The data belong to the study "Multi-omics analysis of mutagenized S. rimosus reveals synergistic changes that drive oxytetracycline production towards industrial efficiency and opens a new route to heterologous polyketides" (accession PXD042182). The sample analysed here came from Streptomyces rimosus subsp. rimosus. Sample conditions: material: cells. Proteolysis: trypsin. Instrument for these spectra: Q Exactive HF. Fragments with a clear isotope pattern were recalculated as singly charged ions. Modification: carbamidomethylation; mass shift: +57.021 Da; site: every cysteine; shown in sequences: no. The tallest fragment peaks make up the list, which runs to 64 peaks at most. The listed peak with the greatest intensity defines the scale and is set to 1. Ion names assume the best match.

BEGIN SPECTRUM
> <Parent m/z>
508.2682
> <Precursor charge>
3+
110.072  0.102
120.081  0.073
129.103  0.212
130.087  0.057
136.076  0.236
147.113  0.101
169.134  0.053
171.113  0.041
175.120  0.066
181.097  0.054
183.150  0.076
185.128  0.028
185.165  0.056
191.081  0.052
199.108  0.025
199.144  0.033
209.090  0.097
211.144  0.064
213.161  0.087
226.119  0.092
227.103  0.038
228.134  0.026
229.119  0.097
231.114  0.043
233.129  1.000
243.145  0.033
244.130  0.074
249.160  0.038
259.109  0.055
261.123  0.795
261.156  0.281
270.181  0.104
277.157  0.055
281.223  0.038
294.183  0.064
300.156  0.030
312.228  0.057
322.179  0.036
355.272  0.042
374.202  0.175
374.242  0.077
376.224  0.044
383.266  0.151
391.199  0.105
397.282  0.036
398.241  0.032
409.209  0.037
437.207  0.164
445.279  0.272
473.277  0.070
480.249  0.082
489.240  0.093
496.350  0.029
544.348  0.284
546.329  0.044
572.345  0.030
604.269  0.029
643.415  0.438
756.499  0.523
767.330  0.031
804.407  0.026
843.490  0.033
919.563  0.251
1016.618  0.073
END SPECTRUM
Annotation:
175.12  y1+ +R
489.24  y4+ +AEN
604.27  y5+ +D
767.33  y6+ +Y
213.16  b2+ +IV
185.17  a2+
120.08  immonium F
136.08  immonium Y
Sequence: IVFPVSIYDAENR (fairly high)
Modifications: none | Molecular formula: C70H107N17O21 | Monoisotopic mass: 1521.7827 Da | Bond coverage: 5 of 12